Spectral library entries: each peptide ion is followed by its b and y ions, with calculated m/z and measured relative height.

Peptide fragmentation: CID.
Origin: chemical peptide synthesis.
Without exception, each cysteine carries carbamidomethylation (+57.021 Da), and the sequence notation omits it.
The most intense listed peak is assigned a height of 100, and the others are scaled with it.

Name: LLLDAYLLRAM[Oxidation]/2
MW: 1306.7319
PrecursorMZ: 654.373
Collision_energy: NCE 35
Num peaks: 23
227.175 9 b2
237.090 22 y2
310.183 1 y5++
340.259 6 b3
393.191 100 y3
427.234 3 y7++
455.286 18 b4
506.276 72 y4
526.324 25 b5
536.332 16 b9++
541.289 57 y9++
571.850 4 b10++
597.831 46 y10++
619.360 63 y5
689.387 32 b6
782.423 46 y6
802.471 51 b7
853.460 22 y7
915.555 75 b8
968.487 31 y8
1071.656 74 b9
1081.571 32 y9
1142.693 25 b10

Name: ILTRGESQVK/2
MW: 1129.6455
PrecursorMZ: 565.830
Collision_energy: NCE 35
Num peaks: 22
227.175 7 b2
246.181 16 y2
328.223 1 b3
374.240 6 y3
379.214 3 b7++
402.222 1 y7++
443.243 15 b8++
452.746 12 y8++
461.272 42 y4
484.324 11 b4
492.777 4 b9++
509.288 10 y9++
541.346 3 b5
590.314 1 y5
647.336 12 y6
670.388 50 b6
757.420 13 b7
803.437 3 y7
885.479 90 b8
904.485 17 y8
984.547 100 b9
1017.569 2 y9

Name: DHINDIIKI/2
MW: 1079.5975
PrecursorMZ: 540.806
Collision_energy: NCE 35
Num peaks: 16
243.686 6 y4++
253.093 41 b2
260.197 33 y2
366.177 20 b3
373.281 8 y3
475.259 13 b8++
480.220 5 b4
483.293 33 y8++
486.365 16 y4
595.247 20 b5
601.392 4 y5
708.331 34 b6
715.435 30 y6
821.415 100 b7
828.519 41 y7
949.510 6 b8

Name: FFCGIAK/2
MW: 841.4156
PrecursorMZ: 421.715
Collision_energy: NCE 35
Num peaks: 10
147.113 2 y1
218.150 3 y2
295.144 27 b2
348.181 2 y6++
388.255 10 y4
455.175 6 b3
548.286 100 y5
625.280 3 b5
695.354 16 y6
696.317 8 b6

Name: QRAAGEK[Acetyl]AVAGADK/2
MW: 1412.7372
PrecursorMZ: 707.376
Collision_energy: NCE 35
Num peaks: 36
262.140 18 y2
285.167 7 b2
316.174 2 y7++
333.177 13 y3
356.204 2 b3
390.198 54 y4
392.209 4 b7++
427.241 12 b4
427.728 4 b8++
461.235 78 y5
465.748 2 y9++
477.262 9 b9++
484.263 3 b5
512.780 7 b10++
529.777 2 y11++
541.291 6 b11++
560.304 30 y6
565.296 1 y12++
576.810 5 b12++
613.305 28 b6
631.341 25 y7
634.323 23 b13++
643.347 15 y13++
783.411 18 b7
801.446 30 y8
854.448 34 b8
930.489 7 y9
953.516 100 b9
987.511 13 y10
1024.553 56 b10
1058.548 7 y11
1081.575 18 b11
1129.585 25 y12
1152.612 42 b12
1267.639 59 b13
1285.686 8 y13

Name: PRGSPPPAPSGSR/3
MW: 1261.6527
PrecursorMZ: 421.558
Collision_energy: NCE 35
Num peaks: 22
248.137 5 b5++
252.132 58 y5++
287.651 5 y6++
296.664 31 b6++
319.172 4 y3
336.177 5 y7++
345.190 21 b7++
380.709 100 b8++
384.704 4 y8++
398.215 3 b4
406.204 12 y4
429.235 2 b9++
433.230 5 y9++
472.751 3 b10++
476.746 2 y10++
495.267 4 b5
503.257 56 y5
505.257 6 y11++
574.294 8 y6
583.307 3 y12++
671.347 17 y7
760.410 22 b8

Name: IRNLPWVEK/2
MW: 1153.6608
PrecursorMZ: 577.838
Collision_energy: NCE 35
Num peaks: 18
270.192 3 b2
276.155 21 y2
297.690 2 b5++
375.224 17 y3
384.235 9 b3
390.729 6 b6++
440.264 11 b7++
497.319 34 b4
504.785 6 b8++
521.296 3 y8++
561.303 6 y4
594.372 5 b5
658.356 33 y5
771.440 6 y6
780.452 45 b6
879.520 100 b7
885.483 12 y7
1008.562 70 b8

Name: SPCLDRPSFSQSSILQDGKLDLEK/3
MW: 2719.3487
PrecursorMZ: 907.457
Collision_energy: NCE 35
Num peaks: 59
276.155 4 y2
345.123 7 b3
365.171 2 b6++
373.226 5 y6++
389.239 23 y3
401.737 5 y7++
413.697 4 b7++
457.213 5 b8++
458.207 11 b4
459.251 7 y8++
504.266 18 y4
523.280 11 y9++
530.748 7 b9++
573.234 21 b5
574.264 11 b10++
579.822 11 y10++
617.350 27 y5
636.364 18 y11++
638.293 29 b11++
679.880 14 y12++
681.809 27 b12++
723.396 18 y13++
725.325 29 b13++
729.335 38 b6
745.445 20 y6
781.867 27 b14++
787.425 18 y14++
802.467 84 y7
826.388 23 b7
830.941 27 y15++
838.409 32 b15++
913.420 7 b8
917.494 38 y8
959.952 36 b17++
988.463 9 b18++
996.518 16 y18++
1045.552 46 y9
1052.510 18 b19++
1060.488 21 b9
1074.568 50 y19++
1109.052 18 b20++
1132.082 9 y20++
1147.520 14 b10
1158.636 100 y10
1166.566 98 b21++
1188.624 25 y21++
1223.108 23 b22++
1268.639 29 y22++
1271.721 21 y11
1275.579 25 b11
1287.629 52 b23++
1317.166 2 y23++
1358.753 11 y12
1362.611 12 b12
1445.785 14 y13
1449.643 12 b13
1562.727 20 b14
1675.811 9 b15
1918.896 4 b17

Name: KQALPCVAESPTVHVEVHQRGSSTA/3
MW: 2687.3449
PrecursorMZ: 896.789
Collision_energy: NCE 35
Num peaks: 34
441.282 6 b4
578.289 3 y6
654.326 8 y12++
703.860 2 y13++
706.348 5 y7
759.890 9 b14++
797.434 2 b7
802.911 4 y15++
809.424 8 b15++
843.407 18 y8
846.427 12 y16++
868.471 4 b8
873.946 7 b16++
910.948 2 y17++
923.480 5 b17++
942.475 7 y9
946.466 7 y18++
992.009 5 b18++
996.001 4 y19++
997.514 5 b9
1056.039 2 b19++
1071.518 14 y10
1076.016 4 y20++
1084.546 2 b10
1124.542 100 y21++
1134.089 2 b20++
1170.586 8 y11
1181.598 11 b11
1216.603 21 y23++
1280.632 4 y24++
1307.645 7 y12
1381.714 4 b13
1604.814 2 y15
1691.846 1 y16

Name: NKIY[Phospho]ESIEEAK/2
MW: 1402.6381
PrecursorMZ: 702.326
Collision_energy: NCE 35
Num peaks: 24
218.150 14 y2
243.145 16 b2
338.679 11 y6++
347.193 12 y3
356.229 28 b3
408.170 1 b6++
476.235 20 y4
529.234 2 b8++
581.257 7 y9++
589.319 9 y5
593.755 1 b9++
599.259 9 b4
629.274 1 b10++
645.305 50 y10++
676.351 52 y6
728.302 9 b5
805.394 22 y7
815.333 6 b6
928.418 11 b7
1048.423 100 y8
1057.460 11 b8
1161.508 84 y9
1186.503 21 b9
1257.540 10 b10